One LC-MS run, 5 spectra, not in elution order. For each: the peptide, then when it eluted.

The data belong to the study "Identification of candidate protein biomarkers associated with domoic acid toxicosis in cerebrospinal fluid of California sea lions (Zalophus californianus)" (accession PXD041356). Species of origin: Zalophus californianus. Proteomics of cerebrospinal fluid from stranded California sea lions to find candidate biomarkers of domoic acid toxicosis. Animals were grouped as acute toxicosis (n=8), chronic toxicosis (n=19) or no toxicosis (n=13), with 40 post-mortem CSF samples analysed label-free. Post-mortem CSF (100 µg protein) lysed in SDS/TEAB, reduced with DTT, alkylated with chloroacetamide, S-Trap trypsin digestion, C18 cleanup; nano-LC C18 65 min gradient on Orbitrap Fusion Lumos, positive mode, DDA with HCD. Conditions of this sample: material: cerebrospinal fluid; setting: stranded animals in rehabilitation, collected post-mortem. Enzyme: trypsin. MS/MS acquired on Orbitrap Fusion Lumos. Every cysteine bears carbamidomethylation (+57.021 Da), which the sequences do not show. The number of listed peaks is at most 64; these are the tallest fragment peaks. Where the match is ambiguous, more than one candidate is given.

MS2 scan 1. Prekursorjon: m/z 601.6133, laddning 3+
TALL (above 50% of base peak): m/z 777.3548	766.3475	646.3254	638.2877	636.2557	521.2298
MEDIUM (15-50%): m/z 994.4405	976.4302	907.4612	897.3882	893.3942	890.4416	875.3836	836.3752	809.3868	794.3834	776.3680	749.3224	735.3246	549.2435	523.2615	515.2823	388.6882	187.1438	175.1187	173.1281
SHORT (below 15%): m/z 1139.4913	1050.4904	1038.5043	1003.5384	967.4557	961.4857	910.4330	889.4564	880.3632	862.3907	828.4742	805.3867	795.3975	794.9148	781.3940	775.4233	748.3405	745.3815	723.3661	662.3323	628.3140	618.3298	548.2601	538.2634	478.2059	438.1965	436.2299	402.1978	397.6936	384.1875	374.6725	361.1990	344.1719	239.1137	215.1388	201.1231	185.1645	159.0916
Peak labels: y1 +R 175.1187, y2 +W 361.1990, y3 +C 521.2298, y4 +D 636.2557, y5 +V 735.3246, y6 +T 836.3752, y7 +G 893.3942, y8 +T 994.4405, b4 402.1978, b5 +I 515.2823, b6 +M 646.3254, b7 +Y 809.3868, b8 +T 910.4330, b9 +G 967.4557, y2-NH3 344.1719, y7-H2O 875.3836, y7-H2O++ 438.1965, y8-H2O 976.4302, y9-H2O 1139.4913, b4-H2O 384.1875, b6-H2O 628.3140, b10-H2O 1050.4904, a6 618.3298, a7 781.3940, internal TV-CO 173.1281, internal TV 201.1231, imm(W) 159.0916
Candidate: KGTDIMYTGTVDCWR
Match probability: 0.99
Other contenders: nothing close
Probably co-isolated: QQTHALDIMQDSFNR (3+, m/z 601.95): y3 436.2299, y4 523.2615, y5 638.2877, y6 766.3475, b7 794.3834, y7 897.3882, b8 907.4612, b9 1038.5043
tR = 51.6 min

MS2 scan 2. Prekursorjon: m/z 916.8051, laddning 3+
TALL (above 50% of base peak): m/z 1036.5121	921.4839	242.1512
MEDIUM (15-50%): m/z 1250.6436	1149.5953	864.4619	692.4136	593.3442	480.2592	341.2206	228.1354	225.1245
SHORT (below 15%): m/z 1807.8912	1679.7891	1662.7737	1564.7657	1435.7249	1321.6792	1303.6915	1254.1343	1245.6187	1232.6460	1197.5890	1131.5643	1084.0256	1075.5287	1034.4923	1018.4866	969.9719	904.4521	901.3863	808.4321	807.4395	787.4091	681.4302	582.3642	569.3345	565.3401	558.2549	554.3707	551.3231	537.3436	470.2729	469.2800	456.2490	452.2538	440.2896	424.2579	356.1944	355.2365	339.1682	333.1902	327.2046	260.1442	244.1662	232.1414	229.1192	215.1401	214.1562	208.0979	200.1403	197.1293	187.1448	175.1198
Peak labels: y1 +R 175.1198, y2 +G 232.1414, y3 +T 333.1902, y4 +F 480.2592, y5 +L 593.3442, y6 +V 692.4136, y7 +D 807.4395, y8 +G 864.4619, y9 +G 921.4839, y10 +D 1036.5121, y11 +L 1149.5953, y12 +T 1250.6436, y13 +A 1321.6792, y14 +N 1435.7249, y15 +E 1564.7657, y16 +D 1679.7891, y17 +K 1807.8912, y17++ 904.4521, y18++ +M 969.9719, y19++ +E 1034.4923, y20++ +V 1084.0256, y22++ +NL 1197.5890, y23++ +L 1254.1343, b2 +LQ 242.1512, b3 +L 355.2365, b4 +N 469.2800, b5 +L 582.3642, b6 +V 681.4302, y16-NH3 1662.7737, y23-NH3++ 1245.6187, b2-NH3 225.1245, b4-NH3 452.2538, b5-NH3 565.3401, a2 214.1562, a5 554.3707, internal TL-CO 187.1448, internal TL-H2O 197.1293, internal LN-CO 200.1403, internal TL 215.1401, internal LN 228.1354, internal VE 229.1192, internal MK 260.1442, internal NLV 327.2046, internal LNL 341.2206, internal QLN 356.1944, internal LNLV 440.2896, internal NLVE 456.2490
Candidate: LQLNLVEMKDENATLDGGDVLFTGR
Match probability: 0.99
Other contenders: nothing close
tR = 70.4 min

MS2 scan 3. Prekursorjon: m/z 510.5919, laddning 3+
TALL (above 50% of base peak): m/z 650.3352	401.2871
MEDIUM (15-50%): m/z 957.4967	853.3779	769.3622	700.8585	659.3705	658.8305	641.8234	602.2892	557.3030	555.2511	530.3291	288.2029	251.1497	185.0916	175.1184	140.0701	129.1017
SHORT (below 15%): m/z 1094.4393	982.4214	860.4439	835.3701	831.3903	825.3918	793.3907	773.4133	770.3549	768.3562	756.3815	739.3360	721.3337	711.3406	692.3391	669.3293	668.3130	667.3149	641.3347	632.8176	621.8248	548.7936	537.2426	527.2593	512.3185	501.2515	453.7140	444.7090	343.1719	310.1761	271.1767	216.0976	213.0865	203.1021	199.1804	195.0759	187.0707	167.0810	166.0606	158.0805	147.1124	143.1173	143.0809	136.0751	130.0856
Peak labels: y1 +R 175.1184, y2 +L 288.2029, y3 +I 401.2871, y4 +E 530.3291, y5 +E 659.3705, y6 +N 773.4133, y7 +S 860.4439, y8 +P 957.4967, y9++ +R 557.3030, y10++ +E 621.8248, y11++ +G 650.3352, y12++ +T 700.8585, y2-NH3 271.1767, y4-H2O 512.3185, y6-NH3 756.3815, y9-NH3++ 548.7936, y11-H2O++ 641.3347, y11-NH3++ 641.8234, y12-NH3++ 692.3391, b2-H2O 213.0865, b5-H2O 555.2511, b7-H2O 739.3360, b8-H2O 853.3779, b9-H2O 982.4214, a2 203.1021, internal PS-H2O 167.0810, internal PS 185.0916, internal GE 187.0707, internal GER 343.1719
Candidate: ETGERPSNEEILR
Match probability: 0.99
Other contenders: nothing close
tR = 31.0 min

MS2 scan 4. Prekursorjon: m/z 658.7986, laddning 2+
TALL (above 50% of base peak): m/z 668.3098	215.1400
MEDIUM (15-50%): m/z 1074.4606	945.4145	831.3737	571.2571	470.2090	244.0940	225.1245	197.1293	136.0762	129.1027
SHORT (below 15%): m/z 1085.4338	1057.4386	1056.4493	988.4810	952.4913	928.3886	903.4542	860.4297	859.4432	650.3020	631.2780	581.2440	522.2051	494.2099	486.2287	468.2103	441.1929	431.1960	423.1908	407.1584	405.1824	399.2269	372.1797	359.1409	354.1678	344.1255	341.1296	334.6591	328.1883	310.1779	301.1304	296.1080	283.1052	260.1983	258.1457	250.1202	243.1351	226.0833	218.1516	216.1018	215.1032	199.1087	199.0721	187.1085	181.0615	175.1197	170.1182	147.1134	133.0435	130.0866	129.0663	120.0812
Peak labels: y1 +K 147.1134, y2 +Y 310.1779, y3 +C 470.2090, y4 +T 571.2571, y5 +P 668.3098, y5++ 334.6591, y6 +Y 831.3737, y7 +N 945.4145, y8 +E 1074.4606, b2 +EI 243.1351, b3 +E 372.1797, y1-H2O 129.1027, y1-NH3 130.0866, y5-H2O 650.3020, y7-NH3 928.3886, y8-H2O 1056.4493, y8-NH3 1057.4386, b2-H2O 225.1245, b3-H2O 354.1678, b4-H2O 468.2103, b5-H2O 631.2780, a2 215.1400, internal PT 199.1087, internal EN-H2O 226.0833, internal EN 244.0940, internal PTC-H2O 341.1296, internal PTC 359.1409, internal ENY 407.1584, internal YPTC 522.2051, imm(C(cam)) 133.0435, imm(Y) 136.0762
Candidate: EIENYPTCYK
Match probability: 0.99
Other contenders: nothing close
tR = 38.0 min

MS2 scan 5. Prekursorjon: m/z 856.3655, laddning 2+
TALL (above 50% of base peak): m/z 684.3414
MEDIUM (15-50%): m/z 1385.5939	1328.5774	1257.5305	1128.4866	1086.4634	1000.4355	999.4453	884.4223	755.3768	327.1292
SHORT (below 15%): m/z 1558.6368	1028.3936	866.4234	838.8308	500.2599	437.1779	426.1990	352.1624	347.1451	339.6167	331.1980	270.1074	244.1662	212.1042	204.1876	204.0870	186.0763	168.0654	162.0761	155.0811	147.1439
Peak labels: y6 500.2599, y8 +PS 684.3414, y9 +A 755.3768, y10 +E 884.4223, y11 +D 999.4453, y12 +E 1128.4866, y13 +E 1257.5305, y14 +A 1328.5774, y15 +G 1385.5939, b2 +GP 155.0811, b3 +G 212.1042, b4 +D 327.1292, b11 1028.3936, b6-H2O 437.1779, internal PGD 270.1074
Candidate: GPGDGAEEDEAPSGGPGGR
Match probability: 0.99
Other contenders: nothing close
tR = 28.5 min